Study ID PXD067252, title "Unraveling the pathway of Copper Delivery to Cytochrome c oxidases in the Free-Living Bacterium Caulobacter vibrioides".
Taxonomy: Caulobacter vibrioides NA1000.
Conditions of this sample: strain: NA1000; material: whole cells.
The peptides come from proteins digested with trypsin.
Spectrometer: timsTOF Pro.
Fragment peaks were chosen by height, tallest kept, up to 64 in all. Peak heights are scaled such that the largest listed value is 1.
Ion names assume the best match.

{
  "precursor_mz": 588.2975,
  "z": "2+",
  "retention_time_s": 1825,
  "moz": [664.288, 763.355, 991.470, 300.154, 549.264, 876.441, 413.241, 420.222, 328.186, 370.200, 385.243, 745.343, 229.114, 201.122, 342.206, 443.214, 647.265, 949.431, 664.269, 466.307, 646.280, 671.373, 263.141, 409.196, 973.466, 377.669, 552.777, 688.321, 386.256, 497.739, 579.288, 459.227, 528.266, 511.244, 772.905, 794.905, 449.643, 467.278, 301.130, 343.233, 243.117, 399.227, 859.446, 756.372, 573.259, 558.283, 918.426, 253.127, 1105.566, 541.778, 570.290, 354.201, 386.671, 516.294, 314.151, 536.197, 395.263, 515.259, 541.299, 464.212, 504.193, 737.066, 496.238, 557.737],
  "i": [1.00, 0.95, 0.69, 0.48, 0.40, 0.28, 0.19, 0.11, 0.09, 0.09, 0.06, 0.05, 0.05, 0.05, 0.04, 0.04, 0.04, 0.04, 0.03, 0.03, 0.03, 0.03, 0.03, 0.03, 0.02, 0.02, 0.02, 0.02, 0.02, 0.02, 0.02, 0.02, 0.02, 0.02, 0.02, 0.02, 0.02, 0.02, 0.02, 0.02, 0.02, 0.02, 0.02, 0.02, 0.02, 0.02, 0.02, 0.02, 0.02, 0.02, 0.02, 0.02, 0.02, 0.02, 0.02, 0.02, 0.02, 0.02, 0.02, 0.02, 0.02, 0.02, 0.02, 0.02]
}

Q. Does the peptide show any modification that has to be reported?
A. None to report.

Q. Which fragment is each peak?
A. 420.222 = y4, 549.264 = y5, 664.288 = y6, 763.355 = y7, 876.441 = y8, 991.470 = y9, 496.238 = y9^2+, 552.777 = y10^2+, 300.154 = b3, 413.241 = b4, 756.372 = b7, 646.280 = y6-H2O, 647.265 = y6-NH3, 745.343 = y7-H2O, 973.466 = y9-H2O, 385.243 = a4, 579.288 = precursor-H2O^2+, 328.186 = int. DLV, 443.214 = int. DLVD

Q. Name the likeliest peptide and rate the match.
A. AIDLVDEASSR
How sure: very high, 99%